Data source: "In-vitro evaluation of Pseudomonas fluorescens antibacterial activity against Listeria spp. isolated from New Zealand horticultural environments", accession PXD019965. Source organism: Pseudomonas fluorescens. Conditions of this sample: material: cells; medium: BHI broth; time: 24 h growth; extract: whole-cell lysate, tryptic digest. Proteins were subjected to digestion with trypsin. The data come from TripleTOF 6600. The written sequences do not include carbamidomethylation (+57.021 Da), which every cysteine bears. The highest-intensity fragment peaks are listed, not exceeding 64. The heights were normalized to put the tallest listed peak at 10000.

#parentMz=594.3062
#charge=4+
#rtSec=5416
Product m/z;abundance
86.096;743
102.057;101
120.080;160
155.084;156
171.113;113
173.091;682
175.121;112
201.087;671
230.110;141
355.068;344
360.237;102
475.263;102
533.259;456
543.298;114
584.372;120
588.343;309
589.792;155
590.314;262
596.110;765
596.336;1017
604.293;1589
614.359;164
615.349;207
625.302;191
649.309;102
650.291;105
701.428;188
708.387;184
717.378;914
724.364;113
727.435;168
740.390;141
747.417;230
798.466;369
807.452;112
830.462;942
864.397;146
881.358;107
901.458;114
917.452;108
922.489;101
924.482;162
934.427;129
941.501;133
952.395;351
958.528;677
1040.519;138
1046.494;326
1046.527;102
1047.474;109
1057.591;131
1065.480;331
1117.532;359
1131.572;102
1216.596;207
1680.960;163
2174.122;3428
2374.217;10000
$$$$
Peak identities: 175.121: y1+ +R; 360.237: y3+ +KG; 475.263: y4+ +D; 588.343: y5+ +L; 701.428: y6+ +L; 830.462: y7+ +E; 958.528: y8+ +Q; 1057.591: y9+ +V; 1680.960: y15+; 922.489: y16++ +Y; 615.349: y16+++; 2174.122: y19+ +SEN; 201.087: b2+ +AE; 1046.494: b9+; 1117.532: b10+ +A; 941.501: y8-NH3+; 650.291: b12-H2O++; 173.091: a2+; 589.792: parent-H2O++++; 2374.217: parent+; 86.096: imm L/I; 102.057: imm E
Suggested sequence: AESENYRPVAEAVQELLDKGR (near certain)
Mods: none
Formula: C101H164N30O36
Mass error: +1.4 ppm
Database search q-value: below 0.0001
Species: Pseudomonas fluorescens
Observed mass: 2373.196 Da
Stretches of unproven order: A1-E2, S3-N5, R7-V9, E11-A12, K19-G20